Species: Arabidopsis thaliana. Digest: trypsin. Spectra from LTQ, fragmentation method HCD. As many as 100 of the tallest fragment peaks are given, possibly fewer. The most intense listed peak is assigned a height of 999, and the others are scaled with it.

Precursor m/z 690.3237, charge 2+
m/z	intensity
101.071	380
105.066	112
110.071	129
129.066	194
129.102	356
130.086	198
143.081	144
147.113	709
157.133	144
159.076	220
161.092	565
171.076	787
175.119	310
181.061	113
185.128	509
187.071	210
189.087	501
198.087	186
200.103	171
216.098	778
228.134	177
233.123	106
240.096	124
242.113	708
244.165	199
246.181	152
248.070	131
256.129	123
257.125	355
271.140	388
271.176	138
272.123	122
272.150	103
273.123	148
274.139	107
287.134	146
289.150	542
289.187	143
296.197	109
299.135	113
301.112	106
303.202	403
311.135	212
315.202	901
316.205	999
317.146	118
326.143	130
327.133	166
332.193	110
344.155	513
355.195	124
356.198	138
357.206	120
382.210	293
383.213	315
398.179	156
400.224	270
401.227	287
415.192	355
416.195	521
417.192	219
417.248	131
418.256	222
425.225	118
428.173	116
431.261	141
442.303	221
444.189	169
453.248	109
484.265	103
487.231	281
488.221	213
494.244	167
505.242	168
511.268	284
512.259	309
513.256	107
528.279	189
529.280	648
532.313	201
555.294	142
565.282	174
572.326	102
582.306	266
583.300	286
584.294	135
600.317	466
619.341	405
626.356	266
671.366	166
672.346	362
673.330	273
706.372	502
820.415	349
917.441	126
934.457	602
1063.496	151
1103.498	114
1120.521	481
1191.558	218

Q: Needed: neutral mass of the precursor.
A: From (m/z − 1.00728) × 2 we get 1378.633 Da.

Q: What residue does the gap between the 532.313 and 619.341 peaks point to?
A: The residue mass of serine (S) is 87.032, which matches the gap of 87.028.

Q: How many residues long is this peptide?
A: The peptide has 14 residues.

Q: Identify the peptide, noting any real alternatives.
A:
  TSAGENNSSTQGVK, almost certain, 99%

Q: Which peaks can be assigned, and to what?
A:
- 101.07: imm(Q)
- 129.10: y1-H2O
- 130.09: y1-NH3
- 147.11: y1
- 161.09: a2
- 171.08: b2-H2O
- 189.09: b2
- 198.09: int. SAG-H2O
- 216.10: int. SAG
- 242.11: b3-H2O
- 246.18: y2
- 287.13: int. TQG
- 289.15: a4
- 299.14: b4-H2O
- 301.11: int. GEN
- 303.20: y3
- 317.15: b4
- 428.17: b5-H2O
- 431.26: y4
- 532.31: y5
- 619.34: y6
- 706.37: y7
- 820.42: y8
- 934.46: y9
- 1063.50: y10
- 1103.50: y11-NH3
- 1120.52: y11
- 1191.56: y12

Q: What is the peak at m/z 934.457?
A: The annotation at m/z 934.457 is y9, which stands for the last 9 residues (NNSSTQGVK), charge 1+.

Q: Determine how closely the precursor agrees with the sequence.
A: The error is +0.3 ppm relative to the theoretical m/z of 690.3235.